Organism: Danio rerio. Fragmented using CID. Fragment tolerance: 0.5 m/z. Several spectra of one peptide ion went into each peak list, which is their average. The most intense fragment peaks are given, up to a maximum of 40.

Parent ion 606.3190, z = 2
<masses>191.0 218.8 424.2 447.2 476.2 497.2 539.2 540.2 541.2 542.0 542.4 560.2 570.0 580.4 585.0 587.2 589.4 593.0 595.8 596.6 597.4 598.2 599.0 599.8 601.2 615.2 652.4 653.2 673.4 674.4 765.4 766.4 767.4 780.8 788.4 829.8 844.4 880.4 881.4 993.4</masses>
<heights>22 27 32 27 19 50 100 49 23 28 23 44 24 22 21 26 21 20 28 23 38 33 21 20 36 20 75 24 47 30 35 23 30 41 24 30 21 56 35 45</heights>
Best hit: AFLDLLDNYK
Reliability: confident, 99%
Could also be: none in contention
Molecular formula: C57H86N12O17
Calculated mass: 1210.6234 Da
Source protein: Uridylate-specific endoribonuclease A (endoua, A1L237)
Order not shown by the fragments: A1-F2, N8-K10
Identified fragments: 424.2 y3 +NYK | 539.2 y4 +D | 652.4 y5 +L | 765.4 y6 +L | 880.4 y7 +D | 993.4 y8 +L | 497.2 y8++ | 447.2 b4 | 560.2 b5 +L | 673.4 b6 +L | 788.4 b7 +D | 191.0 a2 | 597.4 precursor-H2O++ | 881.4 y7 isotope